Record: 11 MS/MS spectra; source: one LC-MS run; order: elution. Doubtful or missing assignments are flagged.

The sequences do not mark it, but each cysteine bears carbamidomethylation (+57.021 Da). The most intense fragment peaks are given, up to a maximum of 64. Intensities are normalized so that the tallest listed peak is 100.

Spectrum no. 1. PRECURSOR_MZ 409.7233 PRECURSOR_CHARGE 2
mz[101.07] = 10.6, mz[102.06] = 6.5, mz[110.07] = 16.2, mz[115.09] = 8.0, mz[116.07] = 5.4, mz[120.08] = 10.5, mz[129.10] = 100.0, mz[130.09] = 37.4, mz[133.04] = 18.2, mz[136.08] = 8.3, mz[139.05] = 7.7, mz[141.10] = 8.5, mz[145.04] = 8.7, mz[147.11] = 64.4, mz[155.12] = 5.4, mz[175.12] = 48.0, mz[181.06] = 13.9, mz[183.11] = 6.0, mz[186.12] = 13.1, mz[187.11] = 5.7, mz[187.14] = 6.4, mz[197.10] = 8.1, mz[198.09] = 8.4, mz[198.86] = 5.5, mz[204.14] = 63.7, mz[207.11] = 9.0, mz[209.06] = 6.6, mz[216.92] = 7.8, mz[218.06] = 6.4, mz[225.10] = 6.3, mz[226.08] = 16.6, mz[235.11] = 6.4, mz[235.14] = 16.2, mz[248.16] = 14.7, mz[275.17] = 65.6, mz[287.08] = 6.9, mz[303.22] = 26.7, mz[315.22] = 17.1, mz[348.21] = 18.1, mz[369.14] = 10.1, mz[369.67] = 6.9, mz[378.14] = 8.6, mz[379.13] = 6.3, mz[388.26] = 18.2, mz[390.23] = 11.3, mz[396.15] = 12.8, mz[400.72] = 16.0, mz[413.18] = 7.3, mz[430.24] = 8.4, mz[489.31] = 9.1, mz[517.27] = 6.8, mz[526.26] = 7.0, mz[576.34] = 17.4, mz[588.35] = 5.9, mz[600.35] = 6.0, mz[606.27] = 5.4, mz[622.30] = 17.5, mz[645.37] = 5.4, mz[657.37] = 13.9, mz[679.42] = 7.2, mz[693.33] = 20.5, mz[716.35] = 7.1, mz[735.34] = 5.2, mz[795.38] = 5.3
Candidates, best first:
1. QNSTIAGK 0.98
Calculated monoisotopic mass: 817.4294 Da
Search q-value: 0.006
Fragment annotation:
mz,ion
101.07,a1
129.10,y1-18
130.09,y1-17
147.11,y1
186.12,y2-18
187.11,y2-17
204.14,y2
225.10,b2-18
226.08,b2-17
275.17,y3
388.26,y4
400.72,precursor-18(2+)
413.18,b4-18
489.31,y5
526.26,b5-18
576.34,y6

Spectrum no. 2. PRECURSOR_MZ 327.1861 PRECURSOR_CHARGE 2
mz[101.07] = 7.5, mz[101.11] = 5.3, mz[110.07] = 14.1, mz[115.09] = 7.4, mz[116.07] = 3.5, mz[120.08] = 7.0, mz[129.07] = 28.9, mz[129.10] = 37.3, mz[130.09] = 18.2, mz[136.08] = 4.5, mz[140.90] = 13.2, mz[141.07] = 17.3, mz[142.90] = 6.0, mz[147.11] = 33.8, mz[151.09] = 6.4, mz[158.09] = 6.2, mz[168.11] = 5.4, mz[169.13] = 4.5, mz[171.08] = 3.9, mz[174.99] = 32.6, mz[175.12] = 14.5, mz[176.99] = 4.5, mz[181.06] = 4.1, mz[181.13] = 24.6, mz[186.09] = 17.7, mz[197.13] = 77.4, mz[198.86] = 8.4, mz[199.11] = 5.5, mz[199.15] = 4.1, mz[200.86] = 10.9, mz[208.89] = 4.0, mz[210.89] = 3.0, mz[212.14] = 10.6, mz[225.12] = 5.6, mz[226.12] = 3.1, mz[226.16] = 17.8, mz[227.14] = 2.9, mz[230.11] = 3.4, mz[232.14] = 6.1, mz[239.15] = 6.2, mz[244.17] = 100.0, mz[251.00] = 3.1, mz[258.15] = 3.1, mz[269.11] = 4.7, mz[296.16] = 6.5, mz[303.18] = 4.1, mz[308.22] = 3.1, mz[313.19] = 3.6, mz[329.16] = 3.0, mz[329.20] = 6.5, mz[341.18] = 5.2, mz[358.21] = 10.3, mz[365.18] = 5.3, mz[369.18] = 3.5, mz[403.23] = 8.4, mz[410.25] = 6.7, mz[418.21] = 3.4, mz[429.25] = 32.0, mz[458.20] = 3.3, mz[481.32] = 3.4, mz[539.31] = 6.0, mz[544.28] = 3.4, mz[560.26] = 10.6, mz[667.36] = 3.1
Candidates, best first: unknown

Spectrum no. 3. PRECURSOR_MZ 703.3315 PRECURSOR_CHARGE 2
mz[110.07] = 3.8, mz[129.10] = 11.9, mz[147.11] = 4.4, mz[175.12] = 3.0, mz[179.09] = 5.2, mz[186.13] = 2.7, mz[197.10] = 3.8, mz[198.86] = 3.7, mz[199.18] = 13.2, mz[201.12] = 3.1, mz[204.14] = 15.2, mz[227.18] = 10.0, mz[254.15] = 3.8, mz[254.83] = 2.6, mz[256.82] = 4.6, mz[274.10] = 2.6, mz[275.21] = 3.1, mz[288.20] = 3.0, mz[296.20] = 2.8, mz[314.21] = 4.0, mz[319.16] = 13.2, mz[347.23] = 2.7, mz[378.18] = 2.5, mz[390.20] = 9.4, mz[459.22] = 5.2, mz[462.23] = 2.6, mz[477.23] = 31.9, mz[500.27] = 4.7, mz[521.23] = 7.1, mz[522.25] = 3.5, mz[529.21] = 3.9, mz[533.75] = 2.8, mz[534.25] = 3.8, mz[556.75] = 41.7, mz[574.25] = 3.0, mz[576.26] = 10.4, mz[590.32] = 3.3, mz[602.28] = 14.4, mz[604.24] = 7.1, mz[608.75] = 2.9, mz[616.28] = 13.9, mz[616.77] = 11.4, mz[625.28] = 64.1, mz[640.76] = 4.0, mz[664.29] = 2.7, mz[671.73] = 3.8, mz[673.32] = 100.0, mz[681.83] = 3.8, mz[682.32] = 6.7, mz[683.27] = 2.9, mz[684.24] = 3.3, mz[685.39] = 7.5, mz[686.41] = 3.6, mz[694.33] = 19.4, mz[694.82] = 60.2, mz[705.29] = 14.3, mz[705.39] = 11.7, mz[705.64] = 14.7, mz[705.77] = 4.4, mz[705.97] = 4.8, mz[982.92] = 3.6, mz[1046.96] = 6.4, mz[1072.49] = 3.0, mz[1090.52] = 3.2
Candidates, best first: none found

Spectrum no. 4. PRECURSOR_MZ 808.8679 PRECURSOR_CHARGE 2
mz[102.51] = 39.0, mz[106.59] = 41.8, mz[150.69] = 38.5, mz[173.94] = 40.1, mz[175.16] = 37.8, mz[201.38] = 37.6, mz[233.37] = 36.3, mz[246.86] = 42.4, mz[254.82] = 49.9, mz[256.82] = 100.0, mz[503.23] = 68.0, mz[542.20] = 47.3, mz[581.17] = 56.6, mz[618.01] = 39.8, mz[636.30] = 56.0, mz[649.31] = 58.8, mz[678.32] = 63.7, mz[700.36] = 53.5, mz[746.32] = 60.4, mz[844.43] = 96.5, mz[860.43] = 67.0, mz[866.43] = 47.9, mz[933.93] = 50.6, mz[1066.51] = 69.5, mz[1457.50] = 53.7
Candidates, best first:
1. SSSSTTTTNTSICNR 0.60
Fragment annotation:
mz,ion
649.31,y5
678.32,y12(2+)
1066.51,y9

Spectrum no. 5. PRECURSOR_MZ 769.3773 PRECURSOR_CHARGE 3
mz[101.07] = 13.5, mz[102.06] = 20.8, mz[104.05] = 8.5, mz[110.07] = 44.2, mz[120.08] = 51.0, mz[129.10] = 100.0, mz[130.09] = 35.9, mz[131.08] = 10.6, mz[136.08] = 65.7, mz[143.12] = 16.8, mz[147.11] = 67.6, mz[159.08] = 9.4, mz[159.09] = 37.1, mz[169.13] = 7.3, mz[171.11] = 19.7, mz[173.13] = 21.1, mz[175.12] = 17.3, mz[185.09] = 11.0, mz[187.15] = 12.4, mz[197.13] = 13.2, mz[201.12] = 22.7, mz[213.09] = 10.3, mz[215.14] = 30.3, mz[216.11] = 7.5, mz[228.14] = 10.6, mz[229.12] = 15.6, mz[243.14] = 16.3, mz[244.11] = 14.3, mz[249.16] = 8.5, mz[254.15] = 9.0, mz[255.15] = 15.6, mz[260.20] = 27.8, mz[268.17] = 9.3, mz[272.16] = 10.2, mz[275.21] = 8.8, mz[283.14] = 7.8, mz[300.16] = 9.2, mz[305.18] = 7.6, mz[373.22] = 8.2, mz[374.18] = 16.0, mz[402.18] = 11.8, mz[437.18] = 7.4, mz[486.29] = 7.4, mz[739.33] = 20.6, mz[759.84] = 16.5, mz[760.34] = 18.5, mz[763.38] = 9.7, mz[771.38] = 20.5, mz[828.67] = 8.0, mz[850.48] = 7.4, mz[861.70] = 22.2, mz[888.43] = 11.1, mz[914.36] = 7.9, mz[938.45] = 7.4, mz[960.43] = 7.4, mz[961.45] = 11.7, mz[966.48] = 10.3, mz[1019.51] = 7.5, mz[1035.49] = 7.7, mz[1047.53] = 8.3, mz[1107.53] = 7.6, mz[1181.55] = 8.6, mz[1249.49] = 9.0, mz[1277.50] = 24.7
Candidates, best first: unidentified

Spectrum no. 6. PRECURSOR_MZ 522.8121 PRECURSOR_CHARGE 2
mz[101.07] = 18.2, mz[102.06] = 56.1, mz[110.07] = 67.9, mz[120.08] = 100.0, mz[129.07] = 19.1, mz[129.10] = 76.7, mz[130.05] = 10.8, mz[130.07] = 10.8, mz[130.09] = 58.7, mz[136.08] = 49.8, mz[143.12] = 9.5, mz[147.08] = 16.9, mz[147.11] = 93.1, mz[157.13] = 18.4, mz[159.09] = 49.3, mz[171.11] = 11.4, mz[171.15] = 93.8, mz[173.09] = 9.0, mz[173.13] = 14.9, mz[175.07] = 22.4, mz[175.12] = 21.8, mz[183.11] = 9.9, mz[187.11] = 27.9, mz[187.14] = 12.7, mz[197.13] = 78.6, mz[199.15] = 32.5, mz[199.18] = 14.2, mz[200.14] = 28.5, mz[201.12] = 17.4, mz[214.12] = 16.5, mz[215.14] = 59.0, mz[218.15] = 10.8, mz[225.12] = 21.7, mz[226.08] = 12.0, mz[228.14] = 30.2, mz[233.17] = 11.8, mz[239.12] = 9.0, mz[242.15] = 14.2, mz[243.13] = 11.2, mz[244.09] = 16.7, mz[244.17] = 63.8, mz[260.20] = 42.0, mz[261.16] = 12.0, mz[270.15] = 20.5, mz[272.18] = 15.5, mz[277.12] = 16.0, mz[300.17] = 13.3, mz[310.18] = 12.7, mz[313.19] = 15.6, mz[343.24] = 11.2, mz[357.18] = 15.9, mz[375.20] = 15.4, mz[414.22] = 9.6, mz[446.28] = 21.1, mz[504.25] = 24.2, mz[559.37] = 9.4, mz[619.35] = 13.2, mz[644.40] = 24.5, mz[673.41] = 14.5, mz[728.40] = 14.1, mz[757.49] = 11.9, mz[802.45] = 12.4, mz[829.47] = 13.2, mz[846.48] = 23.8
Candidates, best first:
1. VVNLFEVPK 0.85
Calculated monoisotopic mass: 1043.6015 Da
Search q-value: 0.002
Fragment annotation:
mz,ion
102.06,immonium E
120.08,immonium F
129.10,y1-18
130.09,y1-17
147.11,y1
171.15,a2
199.15,b2
244.17,y2
310.18,y5(2+)
313.19,b3
343.24,y3
375.20,int(NLF)
504.25,int(NLFE)
619.35,y5
846.48,y7

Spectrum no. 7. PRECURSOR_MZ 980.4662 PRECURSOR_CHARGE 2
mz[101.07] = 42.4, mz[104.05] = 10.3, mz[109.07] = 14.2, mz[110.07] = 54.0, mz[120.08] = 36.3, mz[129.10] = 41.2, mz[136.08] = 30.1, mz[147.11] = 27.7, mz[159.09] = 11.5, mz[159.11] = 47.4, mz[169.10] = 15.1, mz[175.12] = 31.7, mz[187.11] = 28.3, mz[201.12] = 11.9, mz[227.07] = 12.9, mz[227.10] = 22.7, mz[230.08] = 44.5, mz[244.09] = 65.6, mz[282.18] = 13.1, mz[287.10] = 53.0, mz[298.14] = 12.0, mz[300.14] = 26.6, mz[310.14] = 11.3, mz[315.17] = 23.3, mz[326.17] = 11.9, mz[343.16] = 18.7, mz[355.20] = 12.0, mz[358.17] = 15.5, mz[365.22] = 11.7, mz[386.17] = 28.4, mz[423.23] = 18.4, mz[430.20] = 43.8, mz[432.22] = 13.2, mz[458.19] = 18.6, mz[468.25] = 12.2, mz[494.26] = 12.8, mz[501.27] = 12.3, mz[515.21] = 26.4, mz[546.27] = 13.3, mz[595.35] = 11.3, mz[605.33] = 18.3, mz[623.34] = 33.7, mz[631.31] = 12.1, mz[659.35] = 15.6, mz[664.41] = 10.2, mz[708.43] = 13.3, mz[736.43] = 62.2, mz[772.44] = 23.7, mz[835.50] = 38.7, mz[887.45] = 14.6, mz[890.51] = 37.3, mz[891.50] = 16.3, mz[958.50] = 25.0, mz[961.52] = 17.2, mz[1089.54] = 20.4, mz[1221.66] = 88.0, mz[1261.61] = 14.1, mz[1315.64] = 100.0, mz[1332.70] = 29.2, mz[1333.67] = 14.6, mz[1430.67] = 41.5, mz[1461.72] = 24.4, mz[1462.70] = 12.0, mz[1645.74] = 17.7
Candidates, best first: no confident match
A peptide near this m/z would explain some peaks: SVQDVDPEMADILNQER, 2+, precursor 979.97. Ions: y1 175.12, b2 187.11, b4 430.20, y3 432.22, y5 659.35, y6 772.44, y7 887.45, y8 958.50, y9 1089.54, y11 1315.64

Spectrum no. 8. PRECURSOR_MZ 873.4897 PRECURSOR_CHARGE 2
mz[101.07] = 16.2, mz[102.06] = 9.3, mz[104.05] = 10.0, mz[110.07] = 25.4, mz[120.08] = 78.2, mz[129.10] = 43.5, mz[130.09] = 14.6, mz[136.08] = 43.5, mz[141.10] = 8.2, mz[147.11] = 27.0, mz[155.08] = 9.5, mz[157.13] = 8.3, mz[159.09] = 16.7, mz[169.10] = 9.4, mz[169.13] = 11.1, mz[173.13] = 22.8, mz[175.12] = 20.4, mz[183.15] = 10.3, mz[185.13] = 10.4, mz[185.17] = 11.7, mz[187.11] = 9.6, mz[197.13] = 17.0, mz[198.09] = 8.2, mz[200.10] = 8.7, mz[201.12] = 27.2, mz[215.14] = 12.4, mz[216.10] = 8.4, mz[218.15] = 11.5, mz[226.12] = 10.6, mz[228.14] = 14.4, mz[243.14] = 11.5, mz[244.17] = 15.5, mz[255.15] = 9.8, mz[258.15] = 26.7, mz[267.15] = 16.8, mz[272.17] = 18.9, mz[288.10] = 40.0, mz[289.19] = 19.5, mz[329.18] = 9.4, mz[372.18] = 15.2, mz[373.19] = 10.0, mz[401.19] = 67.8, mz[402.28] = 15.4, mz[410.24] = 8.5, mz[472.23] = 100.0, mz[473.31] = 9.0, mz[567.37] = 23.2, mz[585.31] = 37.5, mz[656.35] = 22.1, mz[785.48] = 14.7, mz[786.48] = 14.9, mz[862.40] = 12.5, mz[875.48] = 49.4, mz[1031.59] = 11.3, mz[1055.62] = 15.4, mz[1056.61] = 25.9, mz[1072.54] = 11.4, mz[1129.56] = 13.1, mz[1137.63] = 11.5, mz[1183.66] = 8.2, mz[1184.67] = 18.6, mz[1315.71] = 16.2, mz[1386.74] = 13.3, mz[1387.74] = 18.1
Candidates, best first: not identified

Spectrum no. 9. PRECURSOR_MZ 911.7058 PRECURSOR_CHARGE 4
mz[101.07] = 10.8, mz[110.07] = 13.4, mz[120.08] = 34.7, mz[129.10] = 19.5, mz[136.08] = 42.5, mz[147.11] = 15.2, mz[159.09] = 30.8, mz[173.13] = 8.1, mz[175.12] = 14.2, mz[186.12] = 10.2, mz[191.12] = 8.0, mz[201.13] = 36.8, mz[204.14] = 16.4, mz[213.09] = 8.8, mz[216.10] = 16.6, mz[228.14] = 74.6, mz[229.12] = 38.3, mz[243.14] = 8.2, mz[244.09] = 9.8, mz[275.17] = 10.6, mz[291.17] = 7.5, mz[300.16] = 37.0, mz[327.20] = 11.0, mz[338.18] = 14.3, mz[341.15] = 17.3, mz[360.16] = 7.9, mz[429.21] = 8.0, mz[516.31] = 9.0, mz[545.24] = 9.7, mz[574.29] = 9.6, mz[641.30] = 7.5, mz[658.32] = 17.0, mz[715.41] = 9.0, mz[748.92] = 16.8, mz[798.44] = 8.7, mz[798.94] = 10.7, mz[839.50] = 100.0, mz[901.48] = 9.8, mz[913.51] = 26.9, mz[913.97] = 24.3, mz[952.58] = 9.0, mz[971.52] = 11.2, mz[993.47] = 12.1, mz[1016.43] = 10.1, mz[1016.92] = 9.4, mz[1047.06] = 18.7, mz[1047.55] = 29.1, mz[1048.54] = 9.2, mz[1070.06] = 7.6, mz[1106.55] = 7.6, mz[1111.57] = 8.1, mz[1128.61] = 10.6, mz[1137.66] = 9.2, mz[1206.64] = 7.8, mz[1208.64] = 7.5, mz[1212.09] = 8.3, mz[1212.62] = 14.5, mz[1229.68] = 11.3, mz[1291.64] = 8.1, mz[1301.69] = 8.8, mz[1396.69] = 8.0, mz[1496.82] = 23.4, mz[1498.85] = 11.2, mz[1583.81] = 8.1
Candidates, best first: no confident match
A peptide near this m/z would explain some peaks: INVPDFANLPPLQLGSK, 2+, precursor 912.01. Ions: y1 147.11, b2 228.14, y3 291.17, b3 327.20, y8 839.50, y9 952.58, y11 1137.66, y14 1496.82

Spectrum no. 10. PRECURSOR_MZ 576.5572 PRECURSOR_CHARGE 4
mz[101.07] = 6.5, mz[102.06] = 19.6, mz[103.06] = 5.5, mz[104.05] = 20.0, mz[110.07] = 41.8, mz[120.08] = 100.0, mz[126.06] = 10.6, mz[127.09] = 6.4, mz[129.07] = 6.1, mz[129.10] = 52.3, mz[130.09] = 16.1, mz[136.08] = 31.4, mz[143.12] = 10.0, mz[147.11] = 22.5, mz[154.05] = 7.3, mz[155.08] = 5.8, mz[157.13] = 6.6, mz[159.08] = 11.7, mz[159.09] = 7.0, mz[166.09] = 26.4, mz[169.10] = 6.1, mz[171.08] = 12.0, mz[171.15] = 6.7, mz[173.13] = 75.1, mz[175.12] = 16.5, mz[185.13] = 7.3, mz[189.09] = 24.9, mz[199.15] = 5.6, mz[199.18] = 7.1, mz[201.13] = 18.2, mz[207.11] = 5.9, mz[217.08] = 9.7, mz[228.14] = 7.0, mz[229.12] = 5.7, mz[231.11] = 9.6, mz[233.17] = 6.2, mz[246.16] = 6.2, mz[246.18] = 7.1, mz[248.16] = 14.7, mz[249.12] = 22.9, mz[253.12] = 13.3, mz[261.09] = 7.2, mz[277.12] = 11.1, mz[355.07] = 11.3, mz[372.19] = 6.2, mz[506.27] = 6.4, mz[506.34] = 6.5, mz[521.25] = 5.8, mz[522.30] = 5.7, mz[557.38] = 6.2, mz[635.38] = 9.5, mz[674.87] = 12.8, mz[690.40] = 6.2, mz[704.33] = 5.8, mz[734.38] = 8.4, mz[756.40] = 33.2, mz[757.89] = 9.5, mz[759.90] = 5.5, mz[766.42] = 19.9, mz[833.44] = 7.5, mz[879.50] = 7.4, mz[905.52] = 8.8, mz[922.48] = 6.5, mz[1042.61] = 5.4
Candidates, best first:
1. SLMKEDMEALIHHFLLFTK 0.90
Calculated monoisotopic mass: 2302.1854 Da
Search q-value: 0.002
Fragment annotation:
mz,ion
102.06,immonium E
104.05,immonium M
110.07,immonium H
120.08,immonium F
129.10,y1-18
130.09,y1-17
147.11,y1
173.13,a2
201.13,b2
248.16,y2
704.33,b6
905.52,y7
922.48,y15(2+)

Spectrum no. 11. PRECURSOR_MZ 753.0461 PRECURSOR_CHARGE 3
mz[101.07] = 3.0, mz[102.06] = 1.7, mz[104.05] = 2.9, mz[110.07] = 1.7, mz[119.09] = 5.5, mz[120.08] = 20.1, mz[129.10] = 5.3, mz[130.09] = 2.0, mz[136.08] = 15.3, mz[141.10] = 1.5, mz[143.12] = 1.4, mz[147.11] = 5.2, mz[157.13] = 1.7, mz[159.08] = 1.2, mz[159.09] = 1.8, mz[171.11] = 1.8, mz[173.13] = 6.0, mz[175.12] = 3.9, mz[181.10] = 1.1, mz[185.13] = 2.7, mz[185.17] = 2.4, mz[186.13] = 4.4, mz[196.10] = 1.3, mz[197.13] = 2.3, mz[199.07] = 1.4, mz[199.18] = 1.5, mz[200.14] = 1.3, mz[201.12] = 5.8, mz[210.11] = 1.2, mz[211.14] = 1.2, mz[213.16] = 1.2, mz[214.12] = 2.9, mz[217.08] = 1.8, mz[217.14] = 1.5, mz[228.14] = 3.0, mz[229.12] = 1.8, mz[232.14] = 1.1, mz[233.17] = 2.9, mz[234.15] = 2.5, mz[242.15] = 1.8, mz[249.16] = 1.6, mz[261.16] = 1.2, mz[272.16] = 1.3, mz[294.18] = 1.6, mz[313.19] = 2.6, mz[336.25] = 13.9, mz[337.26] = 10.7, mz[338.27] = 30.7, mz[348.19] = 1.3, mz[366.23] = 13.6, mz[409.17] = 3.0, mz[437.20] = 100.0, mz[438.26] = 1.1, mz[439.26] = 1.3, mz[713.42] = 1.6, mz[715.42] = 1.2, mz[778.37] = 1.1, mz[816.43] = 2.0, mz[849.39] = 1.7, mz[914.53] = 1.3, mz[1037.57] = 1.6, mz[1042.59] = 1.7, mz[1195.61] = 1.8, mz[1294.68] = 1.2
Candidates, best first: unknown

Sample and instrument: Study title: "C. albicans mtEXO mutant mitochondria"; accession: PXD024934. Sample organism: Candida albicans. Conditions of this sample: material: isolated mitochondria; extract: FASP trypsin digest. Protein cleavage by trypsin. The instrument was LTQ Orbitrap Elite, and the fragmentation method was HCD.